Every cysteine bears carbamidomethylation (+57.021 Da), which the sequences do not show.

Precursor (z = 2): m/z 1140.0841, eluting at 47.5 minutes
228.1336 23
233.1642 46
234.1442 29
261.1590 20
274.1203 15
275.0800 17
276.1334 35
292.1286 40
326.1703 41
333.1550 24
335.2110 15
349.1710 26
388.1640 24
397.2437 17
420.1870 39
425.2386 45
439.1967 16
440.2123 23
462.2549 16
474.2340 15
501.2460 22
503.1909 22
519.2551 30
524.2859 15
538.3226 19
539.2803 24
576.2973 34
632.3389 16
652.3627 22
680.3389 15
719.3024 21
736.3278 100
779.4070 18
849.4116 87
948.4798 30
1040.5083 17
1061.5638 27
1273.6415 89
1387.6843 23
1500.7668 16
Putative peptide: FISGFQVLNPDLVICNLDSK
Certainty: almost certain
Modified residues: only the fixed ones; Chemical formula: C103H163N25O31S; Calculated monoisotopic mass: 2278.1668 Da; Backbone bonds with an ion: 13 of 19; Taxon: Flavobacterium johnsoniae
Matched peaks:
228.1336 23 internal-QV
233.1642 46 a2
234.1442 29 y2
261.1590 20 b2
274.1203 15 internal-IC
275.0800 17 internal-CN
276.1334 35 internal-FQ
292.1286 40 internal-SGF
326.1703 41 internal-PDL
333.1550 24 internal-GFQ
335.2110 15 unassigned
349.1710 26 y3
388.1640 24 internal-ICN
397.2437 17 unassigned
420.1870 39 internal-SGFQ
425.2386 45 internal-PDLV
439.1967 16 unassigned
440.2123 23 internal-LNPD
462.2549 16 y4
474.2340 15 unassigned
501.2460 22 internal-ICNL
503.1909 22 internal-CNLD
519.2551 30 unassigned
524.2859 15 unassigned
538.3226 19 internal-PDLVI
539.2803 24 unassigned
576.2973 34 y5
632.3389 16 unassigned
652.3627 22 unassigned
680.3389 15 b6
719.3024 21 y6-NH3
736.3278 100 y6
779.4070 18 b7
849.4116 87 y7
948.4798 30 y8
1040.5083 17 unassigned
1061.5638 27 y9
1273.6415 89 y11
1387.6843 23 y12
1500.7668 16 y13

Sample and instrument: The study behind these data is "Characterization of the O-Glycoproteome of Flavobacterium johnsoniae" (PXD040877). In terms of species, the sample is from Flavobacterium johnsoniae UW101. Sample details: strain: UW101; material: soluble fraction; extract: SDS-PAGE gel bands, trypsin digest. The protease here was trypsin. Acquired on Orbitrap Fusion Lumos.